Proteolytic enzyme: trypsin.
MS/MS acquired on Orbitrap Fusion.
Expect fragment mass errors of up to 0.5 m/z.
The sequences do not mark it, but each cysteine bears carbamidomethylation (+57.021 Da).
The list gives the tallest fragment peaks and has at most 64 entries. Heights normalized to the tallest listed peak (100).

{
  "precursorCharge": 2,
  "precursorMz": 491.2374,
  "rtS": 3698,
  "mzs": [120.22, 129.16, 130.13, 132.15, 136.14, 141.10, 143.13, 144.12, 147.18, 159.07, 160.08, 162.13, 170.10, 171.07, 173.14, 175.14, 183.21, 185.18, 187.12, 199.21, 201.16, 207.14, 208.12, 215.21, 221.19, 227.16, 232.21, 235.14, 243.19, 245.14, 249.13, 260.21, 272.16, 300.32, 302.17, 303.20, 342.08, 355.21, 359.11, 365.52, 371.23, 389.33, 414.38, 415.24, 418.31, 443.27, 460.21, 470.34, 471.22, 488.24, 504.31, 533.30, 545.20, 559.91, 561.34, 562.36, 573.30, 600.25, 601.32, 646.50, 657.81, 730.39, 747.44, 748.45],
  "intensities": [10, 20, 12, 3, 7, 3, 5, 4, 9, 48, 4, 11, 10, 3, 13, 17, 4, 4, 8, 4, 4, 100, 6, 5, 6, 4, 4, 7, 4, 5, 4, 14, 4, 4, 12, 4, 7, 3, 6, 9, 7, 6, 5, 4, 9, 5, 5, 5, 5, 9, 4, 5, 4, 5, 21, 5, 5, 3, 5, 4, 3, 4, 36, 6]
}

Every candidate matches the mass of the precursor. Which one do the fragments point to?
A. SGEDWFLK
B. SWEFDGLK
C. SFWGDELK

SFWGDELK, candidate C.

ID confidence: firm, 99%
Fragment annotation: 120.22: imm F | 129.16: y1-H2O | 147.18: y1 | 159.07: imm W | 207.14: a2 | 235.14: b2 | 243.19: y2-NH3 | 260.21: y2 | 371.23: y3-H2O | 389.33: y3 | 460.21: b4-H2O | 504.31: y4 | 561.34: y5 | 562.36: y5 13C | 730.39: y6-NH3 | 747.44: y6 | 748.45: y6 13C